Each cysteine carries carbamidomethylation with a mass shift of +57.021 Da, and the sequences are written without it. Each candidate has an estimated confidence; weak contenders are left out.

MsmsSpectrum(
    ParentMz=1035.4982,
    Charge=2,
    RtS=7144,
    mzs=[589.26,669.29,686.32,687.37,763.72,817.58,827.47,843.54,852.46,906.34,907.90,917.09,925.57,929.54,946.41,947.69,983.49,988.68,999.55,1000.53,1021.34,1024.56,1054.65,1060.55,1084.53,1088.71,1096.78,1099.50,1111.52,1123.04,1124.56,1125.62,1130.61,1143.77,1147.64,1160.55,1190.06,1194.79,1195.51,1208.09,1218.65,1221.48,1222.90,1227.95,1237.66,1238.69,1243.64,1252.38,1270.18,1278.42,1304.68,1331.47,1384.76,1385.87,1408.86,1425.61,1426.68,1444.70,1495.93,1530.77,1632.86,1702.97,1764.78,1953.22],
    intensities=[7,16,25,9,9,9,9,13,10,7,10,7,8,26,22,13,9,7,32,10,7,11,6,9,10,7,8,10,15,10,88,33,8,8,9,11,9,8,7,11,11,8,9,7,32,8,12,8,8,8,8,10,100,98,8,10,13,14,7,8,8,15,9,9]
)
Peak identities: 827.47 = y8; 1124.56 = y11; 1237.66 = y12; 1384.76 = y13; 686.32 = b6; 946.41 = b8; 1130.61 = b10; 1243.64 = b11; 1530.77 = b14; 1702.97 = b16; 669.29 = b6-NH3; 929.54 = b8-NH3; 1426.68 = b13-NH3; 687.37 = b6 isotope; 1125.62 = y11 isotope; 1238.69 = y12 isotope; 1385.87 = y13 isotope
Top candidate: NDNDNIFLSPLSISTAFAM
P(correct): 90%
Could also be: none
Modifications: none; Intensity explained: 54%; Source protein: Antithrombin-III (SERPINC1, P01008); Position in protein: 103-121; Neutral mass: 2068.982 Da; Termini: one end was not made by the enzyme; Stretches of unproven order: N1-I6, S9-P10, S12-S14, T15-A16, F17-M19

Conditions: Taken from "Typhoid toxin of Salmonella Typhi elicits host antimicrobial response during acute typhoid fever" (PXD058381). Derived from Homo sapiens. Experimental condition: material: blood plasma, immunodepleted of 14 abundant proteins. Protease: trypsin. Fragmentation: CID; instrument: LTQ Orbitrap Elite. MS2 resolution: low (0.5 m/z tolerance).